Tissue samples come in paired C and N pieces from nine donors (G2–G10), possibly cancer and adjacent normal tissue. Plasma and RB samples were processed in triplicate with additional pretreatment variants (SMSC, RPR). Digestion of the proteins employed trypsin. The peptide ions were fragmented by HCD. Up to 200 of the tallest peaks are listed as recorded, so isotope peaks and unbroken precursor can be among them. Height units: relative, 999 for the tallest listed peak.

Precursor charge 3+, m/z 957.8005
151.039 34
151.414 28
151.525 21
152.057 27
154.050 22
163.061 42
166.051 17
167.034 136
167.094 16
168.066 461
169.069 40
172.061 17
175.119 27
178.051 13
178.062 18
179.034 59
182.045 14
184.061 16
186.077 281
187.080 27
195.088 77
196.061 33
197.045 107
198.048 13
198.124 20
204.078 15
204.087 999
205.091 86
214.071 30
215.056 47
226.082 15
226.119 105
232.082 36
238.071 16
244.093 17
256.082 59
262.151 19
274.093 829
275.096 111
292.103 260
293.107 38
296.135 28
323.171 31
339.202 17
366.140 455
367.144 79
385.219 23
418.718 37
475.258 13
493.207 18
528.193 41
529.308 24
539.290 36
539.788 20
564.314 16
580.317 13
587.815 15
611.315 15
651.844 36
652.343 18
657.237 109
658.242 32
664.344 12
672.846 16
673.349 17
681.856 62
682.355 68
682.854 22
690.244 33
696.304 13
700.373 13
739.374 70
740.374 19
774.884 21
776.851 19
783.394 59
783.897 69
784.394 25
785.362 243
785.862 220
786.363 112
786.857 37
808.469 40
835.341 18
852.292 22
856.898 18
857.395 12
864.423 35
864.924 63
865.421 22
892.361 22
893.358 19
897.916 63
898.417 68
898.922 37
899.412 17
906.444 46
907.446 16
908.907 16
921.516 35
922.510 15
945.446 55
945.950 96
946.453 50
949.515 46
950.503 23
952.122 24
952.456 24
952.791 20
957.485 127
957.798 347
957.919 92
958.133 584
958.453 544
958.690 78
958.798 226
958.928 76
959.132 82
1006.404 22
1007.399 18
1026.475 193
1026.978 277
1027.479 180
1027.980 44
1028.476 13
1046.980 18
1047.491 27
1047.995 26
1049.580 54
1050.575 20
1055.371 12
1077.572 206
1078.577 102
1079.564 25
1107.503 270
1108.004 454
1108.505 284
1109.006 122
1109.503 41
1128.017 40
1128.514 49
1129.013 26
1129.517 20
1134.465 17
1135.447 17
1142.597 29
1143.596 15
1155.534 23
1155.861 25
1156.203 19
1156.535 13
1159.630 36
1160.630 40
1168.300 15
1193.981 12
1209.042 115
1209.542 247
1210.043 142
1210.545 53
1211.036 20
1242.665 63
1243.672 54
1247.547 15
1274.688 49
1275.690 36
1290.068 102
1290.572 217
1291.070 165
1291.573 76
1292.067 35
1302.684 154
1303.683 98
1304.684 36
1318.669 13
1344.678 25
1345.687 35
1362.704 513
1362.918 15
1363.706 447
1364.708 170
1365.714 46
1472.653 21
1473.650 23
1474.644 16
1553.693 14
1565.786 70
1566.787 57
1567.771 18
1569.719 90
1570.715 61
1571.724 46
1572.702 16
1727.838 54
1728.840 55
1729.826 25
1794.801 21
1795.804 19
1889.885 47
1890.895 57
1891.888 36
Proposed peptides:
1. VERPEAGPLQPQPPQIQNGPMNGC(cam)EK 0.90
Theoretical neutral mass: 2870.3803 Da
Bond coverage: 16 of 25
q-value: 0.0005
Order taken from the database: V1-R3, P4-E5, P14-Q15, P20-N22, G23-K26
Labelled peaks: b3 (385.219), b8++ (418.718), b9++ (475.258), y4 (493.207), b10++ (539.290), b10++ M+1 (539.788), b11++ (587.815), b5 (611.315), b12++ (651.844), b12++ M+1 (652.343), b6-H2O (664.344), b6 (682.355), b13++ (700.373), b7 (739.374), b7 M+1 (740.374), y14-NH3++ (776.851), y14++ (785.362), y14++ M+1 (785.862), y14++ M+2 (786.363), y7 (835.341), y8 (892.361), y8 M+1 (893.358), y16++ (897.916), y16++ M+1 (898.417), y16++ M+2 (898.922), a9 (921.516), b9 (949.515), precursor-NH3+++ (952.122), precursor-NH3+++ M+1 (952.456), precursor-NH3+++ M+2 (952.791), precursor+++ (957.798), precursor+++ M+1 (958.133), y9 (1006.404), y9 M+1 (1007.399), a10 (1049.580), a10 M+1 (1050.575), b10 (1077.572), b10 M+1 (1078.577), y10 (1134.465), y11 (1247.547), a12 (1274.688), a12 M+1 (1275.690), b12 (1302.684), b12 M+1 (1303.683), b12 M+2 (1304.684), y13 (1472.653), y13 M+1 (1473.650), y13 M+2 (1474.644), y14 (1569.719), y14 M+1 (1570.715), y14 M+2 (1571.724), y16 (1794.801), y16 M+1 (1795.804)